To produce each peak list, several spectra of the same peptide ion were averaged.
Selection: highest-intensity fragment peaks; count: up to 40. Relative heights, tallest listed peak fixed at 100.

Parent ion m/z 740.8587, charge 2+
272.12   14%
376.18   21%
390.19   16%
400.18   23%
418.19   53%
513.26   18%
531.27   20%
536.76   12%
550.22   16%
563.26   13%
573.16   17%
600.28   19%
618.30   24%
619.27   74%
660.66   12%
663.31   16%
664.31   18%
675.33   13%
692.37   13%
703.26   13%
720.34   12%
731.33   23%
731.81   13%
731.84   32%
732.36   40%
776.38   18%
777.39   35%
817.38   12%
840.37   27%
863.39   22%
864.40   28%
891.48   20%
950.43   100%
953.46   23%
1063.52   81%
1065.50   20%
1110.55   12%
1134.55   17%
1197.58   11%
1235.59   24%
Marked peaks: y3 = 376.18 | a5 = 390.19 | b5-H2O = 400.18 | b5 = 418.19 | b6-H2O = 513.26 | b6 = 531.27 | b7-H2O = 600.28 | b7 = 618.30 | y5 = 619.27 | b8-H2O = 731.33 | p-H2O^2+ = 731.84 | y6 = 732.36 | y7 = 863.39 | y8 = 950.43 | y9 = 1063.52 | y10 = 1134.55 | y11 = 1235.59
ID: SSATAISMLGWDNK
Confidence in the match: 0.99
Bond coverage: 8 of 13
Order taken from the database: S1-A3, G10-W11, D12-K14

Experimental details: organism=Zea mays. Fragmentation method: CID.